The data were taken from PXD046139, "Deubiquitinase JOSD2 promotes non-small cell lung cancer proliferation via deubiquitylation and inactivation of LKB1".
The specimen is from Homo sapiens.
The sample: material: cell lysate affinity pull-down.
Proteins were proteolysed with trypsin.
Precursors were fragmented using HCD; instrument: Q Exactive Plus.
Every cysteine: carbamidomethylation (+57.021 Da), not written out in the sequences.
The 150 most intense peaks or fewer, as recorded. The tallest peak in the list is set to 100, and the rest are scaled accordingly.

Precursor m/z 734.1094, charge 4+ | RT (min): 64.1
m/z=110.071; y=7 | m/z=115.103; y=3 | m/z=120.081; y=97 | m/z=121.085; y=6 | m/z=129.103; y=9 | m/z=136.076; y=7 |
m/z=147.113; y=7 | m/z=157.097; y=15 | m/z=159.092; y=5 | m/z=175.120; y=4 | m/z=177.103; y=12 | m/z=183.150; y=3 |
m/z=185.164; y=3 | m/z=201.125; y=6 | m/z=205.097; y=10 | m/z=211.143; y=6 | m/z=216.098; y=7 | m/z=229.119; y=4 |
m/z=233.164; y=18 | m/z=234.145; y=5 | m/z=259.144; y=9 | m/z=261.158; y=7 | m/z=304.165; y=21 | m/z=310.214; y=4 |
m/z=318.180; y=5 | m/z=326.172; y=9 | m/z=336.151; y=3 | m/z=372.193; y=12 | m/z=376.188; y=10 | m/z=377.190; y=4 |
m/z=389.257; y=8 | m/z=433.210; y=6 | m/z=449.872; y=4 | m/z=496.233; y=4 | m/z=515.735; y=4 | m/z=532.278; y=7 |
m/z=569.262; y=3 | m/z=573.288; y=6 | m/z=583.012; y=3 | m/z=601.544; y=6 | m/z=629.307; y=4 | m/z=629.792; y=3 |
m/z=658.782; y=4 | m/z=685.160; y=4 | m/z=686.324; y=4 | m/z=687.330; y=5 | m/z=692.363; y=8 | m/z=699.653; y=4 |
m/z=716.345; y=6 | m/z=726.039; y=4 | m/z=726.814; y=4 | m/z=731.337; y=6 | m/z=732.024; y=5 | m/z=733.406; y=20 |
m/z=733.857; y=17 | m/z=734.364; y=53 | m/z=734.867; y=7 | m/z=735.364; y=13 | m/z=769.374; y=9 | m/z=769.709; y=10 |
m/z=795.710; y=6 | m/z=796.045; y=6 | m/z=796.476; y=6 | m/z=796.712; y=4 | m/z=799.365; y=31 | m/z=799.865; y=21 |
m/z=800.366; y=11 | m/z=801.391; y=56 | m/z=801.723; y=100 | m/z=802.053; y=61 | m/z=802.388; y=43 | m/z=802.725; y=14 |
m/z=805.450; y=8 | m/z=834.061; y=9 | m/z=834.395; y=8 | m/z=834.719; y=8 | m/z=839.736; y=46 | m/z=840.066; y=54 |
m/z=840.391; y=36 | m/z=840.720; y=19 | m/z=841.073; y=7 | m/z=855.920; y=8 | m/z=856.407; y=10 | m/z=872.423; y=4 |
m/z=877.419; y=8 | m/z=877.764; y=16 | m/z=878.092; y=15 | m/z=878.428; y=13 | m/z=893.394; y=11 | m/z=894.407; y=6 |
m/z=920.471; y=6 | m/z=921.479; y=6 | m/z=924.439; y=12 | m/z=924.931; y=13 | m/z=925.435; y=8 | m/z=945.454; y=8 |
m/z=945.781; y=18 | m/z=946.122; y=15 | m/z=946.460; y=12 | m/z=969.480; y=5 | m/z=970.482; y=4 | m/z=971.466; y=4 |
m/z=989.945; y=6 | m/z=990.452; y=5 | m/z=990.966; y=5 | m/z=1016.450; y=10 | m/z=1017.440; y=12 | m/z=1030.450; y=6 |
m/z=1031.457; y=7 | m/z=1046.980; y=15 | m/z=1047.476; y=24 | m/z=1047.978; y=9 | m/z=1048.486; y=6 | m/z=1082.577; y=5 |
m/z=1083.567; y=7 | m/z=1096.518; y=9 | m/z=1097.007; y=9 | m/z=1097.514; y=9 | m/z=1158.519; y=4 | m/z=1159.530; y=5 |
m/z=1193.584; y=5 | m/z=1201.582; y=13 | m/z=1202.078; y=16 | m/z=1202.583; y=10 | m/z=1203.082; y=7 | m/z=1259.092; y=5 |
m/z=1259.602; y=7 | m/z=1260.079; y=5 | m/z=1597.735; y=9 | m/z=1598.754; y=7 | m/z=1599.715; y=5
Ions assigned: 147.11: y1 | 234.15: y2 | 893.39: y7 | 1030.45: y8 | 515.74: y8 2+ | 1158.52: y9 | 629.31: y10 2+ | 686.32: y11 2+ | 1597.74: y13 | 799.37: y13 2+ | 855.92: y14 2+ | 924.44: y15 2+ | 989.95: y16 2+ | 1046.98: y17 2+ | 1096.52: y18 2+ | 731.34: y18 3+ | 1201.58: y20 2+ | 801.39: y20 3+ | 1259.09: y21 2+ | 839.74: y21 3+ | 877.42: y22 3+ | 945.45: y24 3+ | 157.10: b2 | 304.17: b3 | 532.28: b5 | 1193.58: b21 2+ | 129.10: a2 | 177.10: GF-CO internal | 183.15: PL-CO internal | 201.13: LD-CO internal | 205.10: GF internal | 211.14: PL internal | 229.12: LD internal | 310.21: PLV internal | 318.18: GFL internal | 326.17: LDP internal | 376.19: FLD internal | 433.21: GFLD internal | 496.23: NMHI internal | 110.07: imm H | 120.08: imm F | 159.09: imm W | 121.09: imm F M+1 | 377.19: FLD internal M+1 | 799.87: y13 2+ M+1 | 800.37: y13 2+ M+2 | 801.72: y20 3+ M+1 | 802.05: y20 3+ M+2 | 802.39: y20 3+ M+3 | 840.07: y21 3+ M+1 | 945.78: y24 3+ M+1 | 946.12: y24 3+ M+2 | 946.46: y24 3+ M+3 | 990.45: y16 2+ M+1 | 1031.46: y8 M+1 | 1047.48: y17 2+ M+1 | 1047.98: y17 2+ M+2 | 1048.49: y17 2+ M+3 | 1159.53: y9 M+1 | 1202.08: y20 2+ M+1 | 1202.58: y20 2+ M+2 | 1203.08: y20 2+ M+3 | 1259.60: y21 2+ M+1
Leading candidate: VGFLDPLVNMHIPENVQHNACQWSK (confidence 0.99)
Modified residues: only the fixed ones | Molecular formula: C130H197N37O37S2 | Precursor error: -0.9 ppm | Matched intensity: 62% | Backbone bonds with an ion: 19 of 24 | Protein match: Shugoshin 1 (SGO1, Q5FBB7) | Location: 226-250 | Precursor neutral mass: 2932.408 Da | Residues the ladder does not order: P6-L7, P13-E14, N19-C21, Q22-W23